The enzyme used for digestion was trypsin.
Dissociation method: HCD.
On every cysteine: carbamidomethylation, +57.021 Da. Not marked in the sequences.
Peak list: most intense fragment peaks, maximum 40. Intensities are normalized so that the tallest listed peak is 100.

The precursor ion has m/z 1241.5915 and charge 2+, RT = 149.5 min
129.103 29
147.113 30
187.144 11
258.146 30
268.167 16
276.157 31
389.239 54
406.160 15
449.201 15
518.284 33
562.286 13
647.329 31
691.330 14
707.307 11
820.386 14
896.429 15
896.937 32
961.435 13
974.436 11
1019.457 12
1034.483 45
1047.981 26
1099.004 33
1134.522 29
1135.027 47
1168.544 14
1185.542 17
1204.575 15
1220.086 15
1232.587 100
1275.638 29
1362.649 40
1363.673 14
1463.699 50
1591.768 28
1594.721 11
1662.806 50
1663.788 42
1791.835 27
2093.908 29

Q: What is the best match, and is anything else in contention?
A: LTAEFEEAQTSACRLQEELEK - high, 99%

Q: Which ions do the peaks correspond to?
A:
129.10 → y1-H2O
147.11 → y1
187.14 → a2
258.15 → y2-H2O
268.17 → b3-H2O
276.16 → y2
389.24 → y3
406.16 → internal EFE
449.20 → internal TAEF
518.28 → y4
562.29 → b5
647.33 → y5
691.33 → b6
820.39 → b7
896.43 → y15 2+
896.94 → y15 2+ isotope
974.44 → b17-NH3 2+
1019.46 → b9
1034.48 → y17 2+
1099.00 → y18 2+
1134.52 → y19 2+
1135.03 → y19 2+ isotope
1168.54 → b20 2+
1204.58 → y9
1232.59 → prec-H2O 2+
1275.64 → y10
1362.65 → y11
1463.70 → y12
1591.77 → y13
1594.72 → b14
1662.81 → y14
1791.84 → y15
2093.91 → b18